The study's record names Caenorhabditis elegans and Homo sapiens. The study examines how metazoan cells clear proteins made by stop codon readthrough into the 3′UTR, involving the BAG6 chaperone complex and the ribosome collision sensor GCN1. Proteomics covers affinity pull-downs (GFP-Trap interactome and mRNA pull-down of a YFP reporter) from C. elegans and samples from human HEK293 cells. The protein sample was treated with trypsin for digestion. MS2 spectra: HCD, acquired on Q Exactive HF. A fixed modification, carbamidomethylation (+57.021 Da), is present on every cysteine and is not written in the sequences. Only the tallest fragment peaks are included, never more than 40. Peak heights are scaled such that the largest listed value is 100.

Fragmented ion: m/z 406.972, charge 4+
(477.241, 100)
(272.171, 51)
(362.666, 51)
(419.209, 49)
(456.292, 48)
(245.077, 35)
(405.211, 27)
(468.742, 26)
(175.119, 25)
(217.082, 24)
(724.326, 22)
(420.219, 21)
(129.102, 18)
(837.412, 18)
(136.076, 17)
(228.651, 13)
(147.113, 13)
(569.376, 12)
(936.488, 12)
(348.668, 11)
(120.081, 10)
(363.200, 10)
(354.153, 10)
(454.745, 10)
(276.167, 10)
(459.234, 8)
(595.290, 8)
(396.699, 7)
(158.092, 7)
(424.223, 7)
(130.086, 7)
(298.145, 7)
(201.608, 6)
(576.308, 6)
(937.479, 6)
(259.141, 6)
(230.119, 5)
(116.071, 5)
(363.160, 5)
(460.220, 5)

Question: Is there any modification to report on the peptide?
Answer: No modification to report.

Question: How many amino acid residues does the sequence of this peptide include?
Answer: The peptide has 15 residues.

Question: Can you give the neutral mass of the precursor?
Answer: 1623.859 Da = 4 × (m/z − 1.00728).

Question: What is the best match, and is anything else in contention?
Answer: KDDVHEIVLVGGSTR, confident

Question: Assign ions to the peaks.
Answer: y1-NH3 (158.092), y1 (175.119), y4-H2O(2+) (201.608), y5-H2O(2+) (230.119), y2-NH3 (259.141), y2 (276.167), b5(2+) (298.145), b6-NH3(2+) (354.153), b6(2+) (362.666), y3 (363.200), b7(2+) (419.209), y4 (420.219), y5-H2O (459.234), y5-NH3 (460.220), b8(2+) (468.742), y5 (477.241), y6 (576.308), b6 (724.326), b7 (837.412)

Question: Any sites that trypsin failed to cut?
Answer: Yes: after K1 (1 in all).

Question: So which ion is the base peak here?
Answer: The m/z 477.241 peak is y5, meaning the last 5 residues (GGSTR), charge 1+.

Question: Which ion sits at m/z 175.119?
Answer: The ion observed at m/z 175.119 is y1. It represents the last residue (R), charge 1+.